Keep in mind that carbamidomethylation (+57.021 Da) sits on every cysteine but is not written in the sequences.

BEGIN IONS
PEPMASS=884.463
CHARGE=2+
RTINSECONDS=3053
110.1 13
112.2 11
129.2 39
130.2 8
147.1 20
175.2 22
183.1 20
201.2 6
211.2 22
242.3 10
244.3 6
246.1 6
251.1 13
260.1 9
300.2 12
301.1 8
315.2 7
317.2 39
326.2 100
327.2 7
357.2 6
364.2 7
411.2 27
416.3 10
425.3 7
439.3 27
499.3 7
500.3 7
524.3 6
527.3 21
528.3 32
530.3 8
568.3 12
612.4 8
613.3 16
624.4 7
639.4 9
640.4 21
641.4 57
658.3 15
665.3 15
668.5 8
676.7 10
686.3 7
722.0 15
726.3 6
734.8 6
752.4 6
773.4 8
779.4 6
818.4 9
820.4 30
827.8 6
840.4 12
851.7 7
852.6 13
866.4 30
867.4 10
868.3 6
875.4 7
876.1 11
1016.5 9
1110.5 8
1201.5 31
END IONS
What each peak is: b3 326.2, y6-NH3 641.4, y3 317.2, y1-H2O 129.2, y11 1201.5, b8 866.4, a4 411.2, b4 439.3, b2 211.2, y6-H2O 640.4, y1 147.1, a2 183.1, y12++ 665.3, y13++ 722.0, y6 658.3, y3-NH3 300.2, a1 112.2, y4 416.3, b8 isotope 867.4, y2-H2O 242.3, y9 1016.5, y2 260.1, b10 1110.5, y7 773.4, y5 530.3, b6 624.4, precursor-H2O++ 875.4, b7 752.4, y14++ 779.4
Possible peptides:
#1 [Delta:H(2)C(2)]-IADLKGQNEDQNVGIK (confidence 85%)
Explained intensity: 62% | Backbone bonds with an ion: 14 of 15 | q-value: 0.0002

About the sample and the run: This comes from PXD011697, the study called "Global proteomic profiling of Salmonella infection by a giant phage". Sample: Salmonella phage SPN3US. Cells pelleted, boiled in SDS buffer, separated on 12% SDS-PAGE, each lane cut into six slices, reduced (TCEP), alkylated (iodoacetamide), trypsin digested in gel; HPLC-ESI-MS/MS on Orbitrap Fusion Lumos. The sample: material: cells; medium: M9CA medium with glucose. Peptides were generated by digestion with trypsin. Data acquired on Orbitrap Fusion Lumos. Fragment tolerance: 0.5 m/z.